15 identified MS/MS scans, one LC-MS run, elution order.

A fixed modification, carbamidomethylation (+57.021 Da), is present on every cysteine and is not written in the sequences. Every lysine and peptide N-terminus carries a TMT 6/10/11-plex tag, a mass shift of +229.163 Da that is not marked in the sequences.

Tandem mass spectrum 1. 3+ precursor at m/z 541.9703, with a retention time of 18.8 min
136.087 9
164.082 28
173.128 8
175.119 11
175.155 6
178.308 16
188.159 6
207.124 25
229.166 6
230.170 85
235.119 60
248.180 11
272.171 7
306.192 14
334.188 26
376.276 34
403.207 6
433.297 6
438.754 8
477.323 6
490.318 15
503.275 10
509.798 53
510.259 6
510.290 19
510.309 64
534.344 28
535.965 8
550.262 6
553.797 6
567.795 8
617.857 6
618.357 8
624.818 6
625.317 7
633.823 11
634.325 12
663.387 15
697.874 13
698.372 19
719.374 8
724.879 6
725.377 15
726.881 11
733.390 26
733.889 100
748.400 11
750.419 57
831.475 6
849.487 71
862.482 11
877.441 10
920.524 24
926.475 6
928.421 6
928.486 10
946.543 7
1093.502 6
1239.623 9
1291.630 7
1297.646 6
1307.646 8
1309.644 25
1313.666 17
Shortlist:
1) CKEEENK, high
Monoisotopic mass: 1622.8906 Da
Identified fragments: 376.276 -> y1 | 490.318 -> y2 | 748.400 -> y4 | 877.441 -> y5 | 617.857 -> y6^2+ | 438.754 -> b3^2+ | 503.275 -> b4^2+ | 567.795 -> b5^2+ | 624.818 -> b6^2+ | 535.965 -> p-18^3+ | 230.170 -> intact tag | 618.357 -> y6^2+ isotope | 625.317 -> b6^2+ isotope

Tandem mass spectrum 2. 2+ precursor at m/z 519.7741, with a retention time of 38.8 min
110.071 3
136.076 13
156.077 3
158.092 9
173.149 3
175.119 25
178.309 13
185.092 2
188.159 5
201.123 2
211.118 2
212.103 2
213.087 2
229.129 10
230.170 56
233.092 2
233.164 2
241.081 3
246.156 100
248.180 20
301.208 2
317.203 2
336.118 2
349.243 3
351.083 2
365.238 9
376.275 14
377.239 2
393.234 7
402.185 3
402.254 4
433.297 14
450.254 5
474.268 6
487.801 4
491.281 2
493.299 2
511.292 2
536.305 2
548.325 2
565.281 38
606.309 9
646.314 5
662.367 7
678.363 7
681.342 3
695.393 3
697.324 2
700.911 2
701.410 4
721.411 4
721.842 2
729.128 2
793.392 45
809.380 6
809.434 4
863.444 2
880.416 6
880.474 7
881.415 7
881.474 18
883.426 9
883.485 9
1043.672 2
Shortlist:
1) YGDLDAR, very high
Monoisotopic mass: 1037.5345 Da
Protein match: Phosphatidate cytidylyltransferase 1 (Cds1, P98191)
Residues: 47-53
Identified fragments: 175.119 -> y1 | 246.156 -> y2 | 474.268 -> y4 | 646.314 -> y6 | 393.234 -> b1 | 450.254 -> b2 | 565.281 -> b3 | 678.363 -> b4 | 793.392 -> b5 | 158.092 -> y1-17 | 229.129 -> y2-17 | 365.238 -> a1 | 136.076 -> immonium Y | 230.170 -> intact tag

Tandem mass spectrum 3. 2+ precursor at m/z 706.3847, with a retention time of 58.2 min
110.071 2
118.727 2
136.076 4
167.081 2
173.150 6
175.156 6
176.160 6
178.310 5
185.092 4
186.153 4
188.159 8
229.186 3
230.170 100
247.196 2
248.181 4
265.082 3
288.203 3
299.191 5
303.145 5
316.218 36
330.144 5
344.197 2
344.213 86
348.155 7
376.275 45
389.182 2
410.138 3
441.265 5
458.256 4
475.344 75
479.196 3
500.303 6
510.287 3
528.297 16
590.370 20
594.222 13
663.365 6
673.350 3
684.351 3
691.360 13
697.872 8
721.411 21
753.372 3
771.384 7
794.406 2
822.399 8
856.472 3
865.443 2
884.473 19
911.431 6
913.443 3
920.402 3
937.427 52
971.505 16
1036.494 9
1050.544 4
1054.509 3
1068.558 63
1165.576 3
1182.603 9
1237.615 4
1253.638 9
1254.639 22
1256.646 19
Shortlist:
1) NPSYMDVK, very high
Monoisotopic mass: 1410.7583 Da
Protein match: Microsomal triglyceride transfer protein large subunit (Mttp, O08601)
Residues: 550-557
Identified fragments: 376.275 -> y1 | 475.344 -> y2 | 590.370 -> y3 | 721.411 -> y4 | 884.473 -> y5 | 971.505 -> y6 | 1068.558 -> y7 | 344.213 -> b1 | 441.265 -> b2 | 528.297 -> b3 | 691.360 -> b4 | 822.399 -> b5 | 937.427 -> b6 | 1036.494 -> b7 | 1050.544 -> y7-18 | 510.287 -> b3-18 | 673.350 -> b4-18 | 920.402 -> b6-17 | 316.218 -> a1 | 500.303 -> a3 | 663.365 -> a4 | 794.406 -> a5 | 697.872 -> p-17^2+ | 167.081 -> int PS-18 | 185.092 -> int PS | 330.144 -> int PSY-18 | 348.155 -> int PSY | 410.138 -> int YMD | 479.196 -> int PSYM | 594.222 -> int PSYMD | 136.076 -> immonium Y | 230.170 -> intact tag

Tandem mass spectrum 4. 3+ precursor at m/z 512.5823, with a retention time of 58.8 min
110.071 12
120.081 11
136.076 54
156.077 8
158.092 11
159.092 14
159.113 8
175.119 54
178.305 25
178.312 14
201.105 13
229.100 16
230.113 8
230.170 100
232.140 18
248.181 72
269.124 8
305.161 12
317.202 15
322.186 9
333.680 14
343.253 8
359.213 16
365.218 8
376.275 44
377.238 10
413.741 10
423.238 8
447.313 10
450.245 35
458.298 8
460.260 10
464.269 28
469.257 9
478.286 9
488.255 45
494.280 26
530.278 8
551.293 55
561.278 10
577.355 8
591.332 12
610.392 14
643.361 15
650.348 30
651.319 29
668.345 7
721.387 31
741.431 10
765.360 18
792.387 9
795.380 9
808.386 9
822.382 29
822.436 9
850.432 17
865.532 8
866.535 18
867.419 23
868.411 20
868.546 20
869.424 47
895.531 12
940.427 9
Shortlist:
1) EEYNGYTGAFR, very high
Monoisotopic mass: 1534.7255 Da
Identified fragments: 175.119 -> y1 | 322.186 -> y2 | 450.245 -> y4 | 551.293 -> y5 | 359.213 -> b1 | 488.255 -> b2 | 651.319 -> b3 | 765.360 -> b4 | 822.382 -> b5 | 158.092 -> y1-17 | 305.161 -> y2-17 | 460.260 -> a2 | 230.113 -> int TGA | 120.081 -> immonium F | 136.076 -> immonium Y | 230.170 -> intact tag

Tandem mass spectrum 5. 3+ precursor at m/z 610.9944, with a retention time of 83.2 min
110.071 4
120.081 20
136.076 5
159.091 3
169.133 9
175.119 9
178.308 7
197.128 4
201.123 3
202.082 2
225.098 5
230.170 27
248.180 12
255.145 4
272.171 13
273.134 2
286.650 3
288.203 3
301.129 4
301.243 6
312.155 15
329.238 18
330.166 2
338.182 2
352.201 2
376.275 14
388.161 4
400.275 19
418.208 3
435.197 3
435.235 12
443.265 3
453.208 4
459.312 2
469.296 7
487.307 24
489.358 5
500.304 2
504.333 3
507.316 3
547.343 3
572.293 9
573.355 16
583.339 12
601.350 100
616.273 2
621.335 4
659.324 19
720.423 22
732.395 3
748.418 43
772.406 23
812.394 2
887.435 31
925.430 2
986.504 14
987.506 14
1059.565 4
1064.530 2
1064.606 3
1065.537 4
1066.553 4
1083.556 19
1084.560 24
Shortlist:
1) VASNFPVDLSHYPR, very high
Monoisotopic mass: 1829.9627 Da
Protein match: Apolipoprotein B-100 (Apob, E9Q414)
Residues: 1189-1202
Identified fragments: 175.119 -> y1 | 272.171 -> y2 | 435.235 -> y3 | 572.293 -> y4 | 286.650 -> y4^2+ | 659.324 -> y5 | 330.166 -> y5^2+ | 772.406 -> y6 | 887.435 -> y7 | 986.504 -> y8 | 1083.556 -> y9 | 329.238 -> b1 | 400.275 -> b2 | 487.307 -> b3 | 601.350 -> b4 | 748.418 -> b5 | 1059.565 -> b8 | 255.145 -> y2-17 | 418.208 -> y3-17 | 1065.537 -> y9-18 | 469.296 -> b3-18 | 583.339 -> b4-18 | 301.243 -> a1 | 459.312 -> a3 | 573.355 -> a4 | 720.423 -> a5 | 169.133 -> int PV-28 | 197.128 -> int PV | 201.123 -> int LS | 202.082 -> int SN | 225.098 -> int SH | 273.134 -> int HY-28 | 301.129 -> int HY | 312.155 -> int PVD | 338.182 -> int LSH | 388.161 -> int SHY | 453.208 -> int DLSH | 110.071 -> immonium H | 120.081 -> immonium F | 136.076 -> immonium Y | 230.170 -> intact tag | 987.506 -> y8 isotope | 1084.560 -> y9 isotope

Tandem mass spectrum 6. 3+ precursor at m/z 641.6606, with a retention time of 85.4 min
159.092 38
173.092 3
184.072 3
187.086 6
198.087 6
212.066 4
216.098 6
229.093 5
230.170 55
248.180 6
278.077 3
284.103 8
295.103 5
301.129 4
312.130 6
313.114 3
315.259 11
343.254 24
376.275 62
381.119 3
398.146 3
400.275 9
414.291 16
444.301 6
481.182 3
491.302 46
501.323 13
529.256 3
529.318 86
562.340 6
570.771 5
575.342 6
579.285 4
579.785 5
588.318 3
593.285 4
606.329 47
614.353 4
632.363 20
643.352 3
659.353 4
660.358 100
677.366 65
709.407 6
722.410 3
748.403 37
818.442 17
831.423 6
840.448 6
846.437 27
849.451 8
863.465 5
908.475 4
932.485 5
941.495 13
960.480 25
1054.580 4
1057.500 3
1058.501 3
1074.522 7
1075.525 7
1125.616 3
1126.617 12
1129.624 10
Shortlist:
1) LGEMWNNTAADDK, very high
Monoisotopic mass: 1921.9610 Da
Identified fragments: 376.275 -> y1 | 491.302 -> y2 | 606.329 -> y3 | 677.366 -> y4 | 748.403 -> y5 | 849.451 -> y6 | 343.254 -> b1 | 400.275 -> b2 | 529.318 -> b3 | 660.358 -> b4 | 846.437 -> b5 | 960.480 -> b6 | 1074.522 -> b7 | 588.318 -> y3-18 | 659.353 -> y4-18 | 1057.500 -> b7-17 | 315.259 -> a1 | 501.323 -> a3 | 632.363 -> a4 | 818.442 -> a5 | 932.485 -> a6 | 173.092 -> int TA | 198.087 -> int NT-18 | 216.098 -> int NT | 229.093 -> int NN | 301.129 -> int WN | 159.092 -> immonium W | 230.170 -> intact tag | 1058.501 -> b7-17 isotope | 1075.525 -> b7 isotope

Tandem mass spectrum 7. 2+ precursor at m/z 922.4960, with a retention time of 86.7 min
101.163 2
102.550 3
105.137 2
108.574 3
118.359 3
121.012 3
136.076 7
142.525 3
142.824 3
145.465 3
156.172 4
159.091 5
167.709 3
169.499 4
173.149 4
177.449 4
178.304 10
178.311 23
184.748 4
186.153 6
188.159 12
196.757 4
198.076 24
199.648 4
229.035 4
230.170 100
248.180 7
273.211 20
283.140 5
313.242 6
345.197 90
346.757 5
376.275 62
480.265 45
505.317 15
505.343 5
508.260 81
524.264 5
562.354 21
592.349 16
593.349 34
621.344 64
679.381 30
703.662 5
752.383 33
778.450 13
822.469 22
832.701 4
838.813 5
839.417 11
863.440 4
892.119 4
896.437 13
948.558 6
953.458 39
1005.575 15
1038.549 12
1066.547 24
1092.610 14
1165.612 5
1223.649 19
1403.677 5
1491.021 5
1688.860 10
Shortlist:
1) DYIMSGGLVSSEK, very high
Monoisotopic mass: 1842.9803 Da
Protein match: 2-acylglycerol O-acyltransferase 2 (Mogat2, Q80W94)
Residues: 153-165
Identified fragments: 376.275 -> y1 | 505.317 -> y2 | 592.349 -> y3 | 679.381 -> y4 | 778.450 -> y5 | 948.558 -> y7 | 1005.575 -> y8 | 1092.610 -> y9 | 1223.649 -> y10 | 345.197 -> b1 | 508.260 -> b2 | 621.344 -> b3 | 752.383 -> b4 | 839.417 -> b5 | 896.437 -> b6 | 953.458 -> b7 | 1066.547 -> b8 | 1165.612 -> b9 | 480.265 -> a2 | 593.349 -> a3 | 1038.549 -> a8 | 136.076 -> immonium Y | 230.170 -> intact tag

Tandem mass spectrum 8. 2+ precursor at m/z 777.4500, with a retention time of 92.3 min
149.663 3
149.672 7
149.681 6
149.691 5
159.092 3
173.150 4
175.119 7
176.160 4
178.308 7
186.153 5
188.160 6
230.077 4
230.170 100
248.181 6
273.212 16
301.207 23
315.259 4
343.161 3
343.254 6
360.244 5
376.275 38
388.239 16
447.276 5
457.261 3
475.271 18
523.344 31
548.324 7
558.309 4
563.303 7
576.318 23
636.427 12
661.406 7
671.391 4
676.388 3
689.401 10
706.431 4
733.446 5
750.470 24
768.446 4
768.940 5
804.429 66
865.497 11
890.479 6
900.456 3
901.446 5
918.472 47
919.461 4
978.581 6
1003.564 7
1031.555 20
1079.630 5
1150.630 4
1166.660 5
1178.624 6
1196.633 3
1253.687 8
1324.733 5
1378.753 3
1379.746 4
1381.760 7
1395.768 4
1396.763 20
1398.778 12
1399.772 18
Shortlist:
1) ASSTLDNLFK, very high
Monoisotopic mass: 1552.8867 Da
Protein match: Protein S100-G (S100g, P97816)
Residues: 46-55
Identified fragments: 376.275 -> y1 | 523.344 -> y2 | 636.427 -> y3 | 750.470 -> y4 | 865.497 -> y5 | 978.581 -> y6 | 1079.630 -> y7 | 1166.660 -> y8 | 1253.687 -> y9 | 301.207 -> b1 | 388.239 -> b2 | 475.271 -> b3 | 576.318 -> b4 | 689.401 -> b5 | 804.429 -> b6 | 918.472 -> b7 | 1031.555 -> b8 | 1178.624 -> b9 | 733.446 -> y4-17 | 457.261 -> b3-18 | 558.309 -> b4-18 | 671.391 -> b5-18 | 900.456 -> b7-18 | 901.446 -> b7-17 | 273.212 -> a1 | 360.244 -> a2 | 447.276 -> a3 | 548.324 -> a4 | 661.406 -> a5 | 890.479 -> a7 | 1003.564 -> a8 | 1150.630 -> a9 | 768.446 -> p-18^2+ | 768.940 -> p-17^2+ | 230.077 -> int DN | 343.161 -> int LDN | 230.170 -> intact tag

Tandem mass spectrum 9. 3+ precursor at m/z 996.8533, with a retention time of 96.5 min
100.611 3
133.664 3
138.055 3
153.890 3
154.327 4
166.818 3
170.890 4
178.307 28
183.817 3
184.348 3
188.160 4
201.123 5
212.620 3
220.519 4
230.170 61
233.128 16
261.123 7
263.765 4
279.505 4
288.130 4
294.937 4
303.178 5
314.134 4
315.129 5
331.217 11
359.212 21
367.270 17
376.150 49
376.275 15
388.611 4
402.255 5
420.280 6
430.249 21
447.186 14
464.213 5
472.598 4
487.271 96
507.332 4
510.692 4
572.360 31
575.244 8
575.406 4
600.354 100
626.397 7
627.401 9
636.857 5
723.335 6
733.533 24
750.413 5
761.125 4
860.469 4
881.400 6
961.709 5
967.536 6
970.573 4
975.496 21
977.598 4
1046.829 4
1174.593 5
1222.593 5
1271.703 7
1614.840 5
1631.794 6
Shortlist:
1) EAGIPYDAQVTDIDYMEDKK, very high
Monoisotopic mass: 2987.5406 Da
Protein match: Sucrase-isomaltase, intestinal (Sis, F8VQM5)
Residues: 367-386
Identified fragments: 376.275 -> y1 | 733.533 -> y2 | 367.270 -> y2^2+ | 977.598 -> y4 | 1271.703 -> y6 | 750.413 -> y8^2+ | 1614.840 -> y9 | 359.212 -> b1 | 430.249 -> b2 | 487.271 -> b3 | 600.354 -> b4 | 860.469 -> b6 | 975.496 -> b7 | 1174.593 -> b9 | 331.217 -> a1 | 402.255 -> a2 | 572.360 -> a4 | 201.123 -> int VT | 233.128 -> int PY-28 | 261.123 -> int PY | 315.129 -> int DAQ | 376.150 -> int PYD | 447.186 -> int PYDA | 575.244 -> int PYDAQ | 230.170 -> intact tag

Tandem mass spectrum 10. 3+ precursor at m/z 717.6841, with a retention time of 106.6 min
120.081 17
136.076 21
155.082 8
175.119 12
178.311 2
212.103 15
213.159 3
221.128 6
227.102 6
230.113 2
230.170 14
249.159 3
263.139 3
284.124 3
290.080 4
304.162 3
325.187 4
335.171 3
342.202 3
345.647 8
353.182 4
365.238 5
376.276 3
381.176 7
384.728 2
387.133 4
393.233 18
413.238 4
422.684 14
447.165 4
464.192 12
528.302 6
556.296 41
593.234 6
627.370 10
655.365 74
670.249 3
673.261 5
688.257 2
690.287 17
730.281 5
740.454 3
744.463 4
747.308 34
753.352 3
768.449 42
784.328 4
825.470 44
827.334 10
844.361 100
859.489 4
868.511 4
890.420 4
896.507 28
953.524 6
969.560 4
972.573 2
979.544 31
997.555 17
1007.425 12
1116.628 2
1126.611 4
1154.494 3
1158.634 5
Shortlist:
1) YYVLGATFYPGPECER, very high
Monoisotopic mass: 2150.0346 Da
Protein match: Mucin-2 (Fcgbp, E9Q9C6)
Residues: 1978-1993
Identified fragments: 175.119 -> y1 | 304.162 -> y2 | 464.192 -> y3 | 593.234 -> y4 | 690.287 -> y5 | 345.647 -> y5^2+ | 747.308 -> y6 | 844.361 -> y7 | 422.684 -> y7^2+ | 1007.425 -> y8 | 1154.494 -> y9 | 393.233 -> b1 | 556.296 -> b2 | 655.365 -> b3 | 768.449 -> b4 | 825.470 -> b5 | 896.507 -> b6 | 997.555 -> b7 | 447.165 -> y3-17 | 673.261 -> y5-17 | 730.281 -> y6-17 | 827.334 -> y7-17 | 979.544 -> b7-18 | 1126.611 -> b8-18 | 365.238 -> a1 | 528.302 -> a2 | 627.370 -> a3 | 740.454 -> a4 | 868.511 -> a6 | 969.560 -> a7 | 155.082 -> int PG | 212.103 -> int GAT-18 | 213.159 -> int VL | 227.102 -> int PE | 230.113 -> int GAT | 263.139 -> int YV | 284.124 -> int GPE | 290.080 -> int EC | 381.176 -> int PGPE | 387.133 -> int PEC | 670.249 -> int PGPECE | 120.081 -> immonium F | 136.076 -> immonium Y | 230.170 -> intact tag

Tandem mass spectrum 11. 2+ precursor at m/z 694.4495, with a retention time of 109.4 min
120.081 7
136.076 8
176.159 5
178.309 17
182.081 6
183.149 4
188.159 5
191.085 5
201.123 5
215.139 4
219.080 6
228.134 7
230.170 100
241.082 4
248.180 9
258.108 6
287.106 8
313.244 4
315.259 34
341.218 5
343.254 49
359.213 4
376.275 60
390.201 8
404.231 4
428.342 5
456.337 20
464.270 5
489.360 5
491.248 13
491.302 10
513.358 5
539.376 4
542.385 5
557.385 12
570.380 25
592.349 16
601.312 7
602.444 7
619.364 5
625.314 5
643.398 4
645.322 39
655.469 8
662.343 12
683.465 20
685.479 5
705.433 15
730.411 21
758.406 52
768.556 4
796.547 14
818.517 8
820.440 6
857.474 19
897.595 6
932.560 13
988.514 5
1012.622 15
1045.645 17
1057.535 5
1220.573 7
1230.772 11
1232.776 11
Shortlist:
1) IINLLTDK, very high
Monoisotopic mass: 1386.8852 Da
Protein match: Lipopolysaccharide-responsive and beige-like anchor protein (Lrba, Q9ESE1)
Residues: 1961-1968
Identified fragments: 376.275 -> y1 | 491.302 -> y2 | 592.349 -> y3 | 705.433 -> y4 | 818.517 -> y5 | 932.560 -> y6 | 1045.645 -> y7 | 343.254 -> b1 | 456.337 -> b2 | 570.380 -> b3 | 683.465 -> b4 | 796.547 -> b5 | 897.595 -> b6 | 1012.622 -> b7 | 315.259 -> a1 | 428.342 -> a2 | 542.385 -> a3 | 655.469 -> a4 | 768.556 -> a5 | 341.218 -> int INL | 230.170 -> intact tag

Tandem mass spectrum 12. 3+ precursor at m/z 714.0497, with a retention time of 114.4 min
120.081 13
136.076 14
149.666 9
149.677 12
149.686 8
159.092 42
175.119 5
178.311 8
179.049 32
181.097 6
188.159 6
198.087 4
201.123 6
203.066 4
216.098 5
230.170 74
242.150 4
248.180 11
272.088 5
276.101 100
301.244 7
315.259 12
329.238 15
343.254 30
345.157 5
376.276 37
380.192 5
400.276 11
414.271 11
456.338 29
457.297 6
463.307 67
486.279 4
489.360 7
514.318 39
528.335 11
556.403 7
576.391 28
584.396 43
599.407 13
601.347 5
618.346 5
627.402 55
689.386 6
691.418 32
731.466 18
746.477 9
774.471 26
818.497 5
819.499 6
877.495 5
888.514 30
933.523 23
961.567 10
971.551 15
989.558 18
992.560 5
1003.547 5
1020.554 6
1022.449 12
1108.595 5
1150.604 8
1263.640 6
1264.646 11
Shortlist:
1) ILQFSDSENWDISK, very high
Monoisotopic mass: 2139.1254 Da
Protein match: Unconventional myosin-VIIb (Myo7b, Q99MZ6)
Residues: 307-320
Identified fragments: 376.276 -> y1 | 463.307 -> y2 | 576.391 -> y3 | 691.418 -> y4 | 877.495 -> y5 | 343.254 -> b1 | 456.338 -> b2 | 584.396 -> b3 | 731.466 -> b4 | 818.497 -> b5 | 933.523 -> b6 | 1020.554 -> b7 | 1263.640 -> b9 | 315.259 -> a1 | 556.403 -> a3 | 992.560 -> a7 | 120.081 -> immonium F | 159.092 -> immonium W | 230.170 -> intact tag

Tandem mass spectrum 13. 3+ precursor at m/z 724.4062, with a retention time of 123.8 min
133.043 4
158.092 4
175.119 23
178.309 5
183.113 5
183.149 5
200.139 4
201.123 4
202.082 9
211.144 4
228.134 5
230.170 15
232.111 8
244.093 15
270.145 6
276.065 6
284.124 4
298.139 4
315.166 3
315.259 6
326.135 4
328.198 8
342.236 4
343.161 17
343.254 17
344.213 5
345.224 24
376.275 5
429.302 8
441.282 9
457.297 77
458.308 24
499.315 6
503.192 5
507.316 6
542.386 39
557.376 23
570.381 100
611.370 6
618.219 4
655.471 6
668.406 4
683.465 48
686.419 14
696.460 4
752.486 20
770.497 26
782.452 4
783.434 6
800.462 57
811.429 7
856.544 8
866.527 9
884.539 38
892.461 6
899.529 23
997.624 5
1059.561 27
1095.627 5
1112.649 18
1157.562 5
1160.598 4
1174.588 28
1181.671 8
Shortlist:
1) LNIISNLDCVNEVIGIR, very high
Monoisotopic mass: 2170.1983 Da
Identified fragments: 175.119 -> y1 | 345.224 -> y3 | 458.308 -> y4 | 557.376 -> y5 | 686.419 -> y6 | 800.462 -> y7 | 899.529 -> y8 | 1059.561 -> y9 | 1174.588 -> y10 | 343.254 -> b1 | 457.297 -> b2 | 570.381 -> b3 | 683.465 -> b4 | 770.497 -> b5 | 884.539 -> b6 | 997.624 -> b7 | 1112.649 -> b8 | 158.092 -> y1-17 | 328.198 -> y3-17 | 441.282 -> y4-17 | 668.406 -> y6-18 | 782.452 -> y7-18 | 783.434 -> y7-17 | 1157.562 -> y10-17 | 752.486 -> b5-18 | 866.527 -> b6-18 | 1095.627 -> b8-17 | 315.259 -> a1 | 429.302 -> a2 | 542.386 -> a3 | 655.471 -> a4 | 856.544 -> a6 | 183.113 -> int IS-18 | 200.139 -> int NI-28 | 201.123 -> int IS | 202.082 -> int SN | 228.134 -> int NI | 244.093 -> int NE | 276.065 -> int DC | 315.166 -> int ISN | 343.161 -> int NLD | 503.192 -> int NLDC | 133.043 -> immonium C(cam) | 230.170 -> intact tag

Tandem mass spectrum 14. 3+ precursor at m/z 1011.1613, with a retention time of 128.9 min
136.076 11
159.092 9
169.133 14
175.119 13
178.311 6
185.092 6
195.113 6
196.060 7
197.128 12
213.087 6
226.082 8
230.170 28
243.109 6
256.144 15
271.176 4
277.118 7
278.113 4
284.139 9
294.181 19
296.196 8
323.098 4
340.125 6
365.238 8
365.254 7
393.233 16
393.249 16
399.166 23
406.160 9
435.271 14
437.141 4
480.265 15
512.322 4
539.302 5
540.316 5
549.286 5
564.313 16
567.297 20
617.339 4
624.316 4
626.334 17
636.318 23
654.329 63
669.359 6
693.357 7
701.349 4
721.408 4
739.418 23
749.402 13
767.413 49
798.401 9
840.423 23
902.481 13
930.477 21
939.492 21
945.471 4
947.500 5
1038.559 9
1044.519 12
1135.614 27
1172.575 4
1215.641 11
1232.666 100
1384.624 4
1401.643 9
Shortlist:
1) YSSSLYNQNDPWDPPVVFEEFLR, very high
Monoisotopic mass: 3030.4602 Da
Protein match: Diamine oxidase [copper-containing] (Aoc1, Q8JZQ5)
Residues: 633-655
Identified fragments: 175.119 -> y1 | 435.271 -> y3 | 564.313 -> y4 | 693.357 -> y5 | 840.423 -> y6 | 939.492 -> y7 | 1038.559 -> y8 | 1135.614 -> y9 | 1232.666 -> y10 | 393.233 -> b1 | 480.265 -> b2 | 567.297 -> b3 | 654.329 -> b4 | 767.413 -> b5 | 930.477 -> b6 | 1044.519 -> b7 | 1172.575 -> b8 | 1401.643 -> b10 | 271.176 -> y2-17 | 1215.641 -> y10-17 | 549.286 -> b3-18 | 636.318 -> b4-18 | 749.402 -> b5-18 | 1384.624 -> b10-17 | 365.238 -> a1 | 539.302 -> a3 | 626.334 -> a4 | 739.418 -> a5 | 902.481 -> a6 | 169.133 -> int PV-28 | 185.092 -> int DP-28 | 195.113 -> int PP | 197.128 -> int PV | 213.087 -> int DP | 243.109 -> int NQ | 256.144 -> int PW-28 | 277.118 -> int FE | 278.113 -> int YN | 284.139 -> int PW | 294.181 -> int PPV | 296.196 -> int PVV | 393.249 -> int PPVV | 399.166 -> int DPW | 406.160 -> int FEE | 540.316 -> int PPVVF | 669.359 -> int PPVVFE | 701.349 -> int PVVFEE | 136.076 -> immonium Y | 159.092 -> immonium W | 230.170 -> intact tag

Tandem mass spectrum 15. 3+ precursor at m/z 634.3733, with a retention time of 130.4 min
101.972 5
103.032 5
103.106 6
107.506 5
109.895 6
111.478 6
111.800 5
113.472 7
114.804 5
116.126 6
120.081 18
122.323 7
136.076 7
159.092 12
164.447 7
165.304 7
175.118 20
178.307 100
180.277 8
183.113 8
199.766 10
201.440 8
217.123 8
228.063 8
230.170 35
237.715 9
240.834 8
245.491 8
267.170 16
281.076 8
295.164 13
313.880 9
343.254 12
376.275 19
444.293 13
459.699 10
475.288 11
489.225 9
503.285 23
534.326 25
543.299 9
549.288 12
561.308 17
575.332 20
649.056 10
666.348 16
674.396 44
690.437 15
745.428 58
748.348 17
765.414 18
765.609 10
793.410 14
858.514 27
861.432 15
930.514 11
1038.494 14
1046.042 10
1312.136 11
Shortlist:
1) TETLALLQQVMGVLR, very high
Monoisotopic mass: 1900.1019 Da
Identified fragments: 175.118 -> y1 | 444.293 -> y4 | 575.332 -> y5 | 930.514 -> y8 | 561.308 -> b3 | 674.396 -> b4 | 745.428 -> b5 | 858.514 -> b6 | 543.299 -> b3-18 | 230.170 -> intact tag

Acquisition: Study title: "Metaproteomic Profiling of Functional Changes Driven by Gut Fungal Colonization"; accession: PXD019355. Sample origin: Mus musculus. The sample: material: jejunal tissue. The sample was digested using trypsin. Fragmentation: HCD; instrument: Orbitrap Fusion Lumos.